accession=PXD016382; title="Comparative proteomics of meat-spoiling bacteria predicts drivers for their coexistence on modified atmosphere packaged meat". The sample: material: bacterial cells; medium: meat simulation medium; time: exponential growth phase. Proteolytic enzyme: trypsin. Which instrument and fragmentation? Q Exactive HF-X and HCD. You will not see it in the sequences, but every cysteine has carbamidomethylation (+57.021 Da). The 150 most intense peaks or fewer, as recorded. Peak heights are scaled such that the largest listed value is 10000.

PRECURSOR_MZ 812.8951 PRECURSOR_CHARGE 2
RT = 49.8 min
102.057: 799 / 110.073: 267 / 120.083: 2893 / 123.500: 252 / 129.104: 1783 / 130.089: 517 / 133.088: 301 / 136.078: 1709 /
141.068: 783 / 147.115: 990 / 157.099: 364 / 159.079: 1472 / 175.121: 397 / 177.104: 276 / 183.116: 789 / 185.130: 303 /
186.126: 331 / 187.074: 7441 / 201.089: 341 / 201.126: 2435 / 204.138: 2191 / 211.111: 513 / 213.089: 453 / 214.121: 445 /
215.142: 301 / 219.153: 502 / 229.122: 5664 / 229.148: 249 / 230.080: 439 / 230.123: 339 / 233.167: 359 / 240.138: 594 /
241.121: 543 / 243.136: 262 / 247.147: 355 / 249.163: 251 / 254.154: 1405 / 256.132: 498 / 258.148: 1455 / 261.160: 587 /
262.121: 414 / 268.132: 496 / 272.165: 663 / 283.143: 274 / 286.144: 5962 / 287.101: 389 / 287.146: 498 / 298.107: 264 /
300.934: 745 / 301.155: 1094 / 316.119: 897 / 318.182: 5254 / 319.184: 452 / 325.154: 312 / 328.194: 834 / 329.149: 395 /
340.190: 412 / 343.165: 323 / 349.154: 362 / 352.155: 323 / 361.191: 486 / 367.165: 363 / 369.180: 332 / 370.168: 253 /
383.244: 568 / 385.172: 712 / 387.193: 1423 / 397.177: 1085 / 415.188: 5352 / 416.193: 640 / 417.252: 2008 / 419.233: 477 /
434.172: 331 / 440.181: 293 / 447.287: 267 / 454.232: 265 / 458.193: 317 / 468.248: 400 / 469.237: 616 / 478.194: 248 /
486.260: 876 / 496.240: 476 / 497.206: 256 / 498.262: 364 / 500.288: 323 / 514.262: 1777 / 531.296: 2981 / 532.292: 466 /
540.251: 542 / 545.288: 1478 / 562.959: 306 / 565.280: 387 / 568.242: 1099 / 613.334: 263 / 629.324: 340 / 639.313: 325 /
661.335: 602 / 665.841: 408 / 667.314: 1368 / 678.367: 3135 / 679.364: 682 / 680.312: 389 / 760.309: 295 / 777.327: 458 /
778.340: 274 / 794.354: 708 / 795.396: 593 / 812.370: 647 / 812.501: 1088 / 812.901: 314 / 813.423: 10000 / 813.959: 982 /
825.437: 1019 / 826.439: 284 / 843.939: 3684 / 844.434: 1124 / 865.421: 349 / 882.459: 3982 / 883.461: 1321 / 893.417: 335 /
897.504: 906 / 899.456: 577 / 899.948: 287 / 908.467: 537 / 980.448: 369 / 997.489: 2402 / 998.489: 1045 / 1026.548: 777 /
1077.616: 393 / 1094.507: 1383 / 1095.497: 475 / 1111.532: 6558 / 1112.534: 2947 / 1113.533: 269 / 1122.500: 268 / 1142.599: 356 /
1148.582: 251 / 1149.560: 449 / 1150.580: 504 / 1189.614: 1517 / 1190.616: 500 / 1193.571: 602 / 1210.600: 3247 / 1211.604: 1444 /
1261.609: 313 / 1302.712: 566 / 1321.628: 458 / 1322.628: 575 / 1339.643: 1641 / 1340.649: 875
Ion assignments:
102.06: imm(E)
120.08: imm(F)
129.10: y_1-H2O
130.09: y_1-NH3
147.12: y_1
159.08: a_2
186.13: y_2-H2O
187.07: b_2
201.13: int. EV-CO
204.14: y_2
211.11: int. EV-H2O
214.12: int. VN
229.12: int. EV
230.08: int. ND
230.12: int. EV isotope
258.15: a_3
262.12: int. FN
268.13: b_3-H2O
286.14: b_3
287.10: int. NDG
287.15: b_3 isotope
301.16: y_3-NH3
318.18: y_3
319.18: y_3 isotope
325.15: int. EVN-H2O
328.19: int. VEV
329.15: int. VND
343.17: int. EVN
361.19: int. FNV
387.19: a_4
397.18: b_4-H2O
415.19: b_4
416.19: b_4 isotope
417.25: y_4
434.17: int. NDGF
458.19: int. EVND
486.26: a_5
514.26: b_5
531.30: y_5
661.34: y_6-NH3
678.37: y_6
679.36: y_6 isotope
812.90: prec 2+
825.44: y_7
826.44: y_7 isotope
882.46: y_8
883.46: y_8 isotope
997.49: y_9
998.49: y_9 isotope
1094.51: y_10-NH3
1111.53: y_10
1112.53: y_10 isotope
1113.53: y_10 2nd isotope
1193.57: y_11-NH3
1210.60: y_11
1211.60: y_11 isotope
1321.63: y_12-H2O
1322.63: y_12-NH3
1339.64: y_12
1340.65: y_12 isotope
Leading candidate: GEVEVNDGFFNVNGK
Probability: 0.99
Lower-ranked matches: none in contention
Molecular formula: C71H105N19O25 | Calculated mass: 1623.7529 Da | Intensity explained: 62% | Neutral mass: 1623.776 Da | Termini: one end was not made by the enzyme | Order not fixed by the main ion series: G1-E2